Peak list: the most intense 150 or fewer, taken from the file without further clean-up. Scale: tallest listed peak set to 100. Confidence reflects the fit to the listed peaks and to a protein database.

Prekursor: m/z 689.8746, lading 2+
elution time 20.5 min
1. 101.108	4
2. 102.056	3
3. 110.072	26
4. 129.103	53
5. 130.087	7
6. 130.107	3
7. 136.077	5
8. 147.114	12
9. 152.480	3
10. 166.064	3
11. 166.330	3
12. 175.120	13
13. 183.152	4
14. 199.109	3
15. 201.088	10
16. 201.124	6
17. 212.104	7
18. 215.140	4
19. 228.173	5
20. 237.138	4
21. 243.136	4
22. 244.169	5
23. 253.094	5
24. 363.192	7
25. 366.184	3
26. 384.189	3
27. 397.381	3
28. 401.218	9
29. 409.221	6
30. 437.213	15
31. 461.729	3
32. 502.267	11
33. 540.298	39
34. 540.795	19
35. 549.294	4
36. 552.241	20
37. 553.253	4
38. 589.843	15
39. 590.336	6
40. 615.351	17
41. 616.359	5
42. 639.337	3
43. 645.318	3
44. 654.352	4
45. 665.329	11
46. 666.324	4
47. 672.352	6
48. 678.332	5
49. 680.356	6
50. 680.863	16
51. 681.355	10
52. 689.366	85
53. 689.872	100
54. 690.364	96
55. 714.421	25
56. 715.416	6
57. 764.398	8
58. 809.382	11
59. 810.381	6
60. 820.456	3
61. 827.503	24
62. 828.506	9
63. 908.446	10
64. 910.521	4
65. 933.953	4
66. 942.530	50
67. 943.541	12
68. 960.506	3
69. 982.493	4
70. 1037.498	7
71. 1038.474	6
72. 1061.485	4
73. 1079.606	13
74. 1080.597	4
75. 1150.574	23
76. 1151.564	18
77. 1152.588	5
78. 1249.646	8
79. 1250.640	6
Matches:
#1 AEVHDIVLTPER 0.99
Modified residues: none; Chemical formula: C60H99N17O20; Calculated mass: 1377.7252 Da; Intensity explained: 51%; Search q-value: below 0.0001; Observed mass: 1377.735 Da; Residues whose order the peaks leave open: P10-E11
Matched peaks: y1 +R 175.120; y3 +PE 401.218; y4 +T 502.267; y5 +L 615.351; y6 +V 714.421; y7 +I 827.503; y8 +D 942.530; y9 +H 1079.606; y9²⁺ 540.298; y10²⁺ +V 589.843; y11²⁺ +E 654.352; b2 +AE 201.088; b4 +VH 437.213; b5 +D 552.241; b6 +I 665.329; b7 +V 764.398; y3-NH3 384.189; b9-H2O 960.506; a4 409.221; prec-H2O²⁺ 680.863; prec-NH3²⁺ 681.355; prec²⁺ 689.872; internal TP 199.109; internal LT 215.140; internal VH 237.138; internal HD 253.094; Imm-E 102.056; Imm-H 110.072; y9²⁺ iso1 540.795; y5 iso1 616.359; y7 iso1 828.506; y8 iso1 943.541

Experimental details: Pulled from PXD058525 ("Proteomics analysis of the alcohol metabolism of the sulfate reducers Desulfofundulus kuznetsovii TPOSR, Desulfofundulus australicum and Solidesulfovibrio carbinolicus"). Experimental condition: material: cells; genotype: wild type; treatment: electron donor: methanol; dose: 20 mM; medium: sulfate basal medium with cobalt and vitamin B12; time: mid-exponential phase. The digest was prepared with trypsin. Spectra were recorded on Orbitrap Exploris 480 using HCD fragmentation.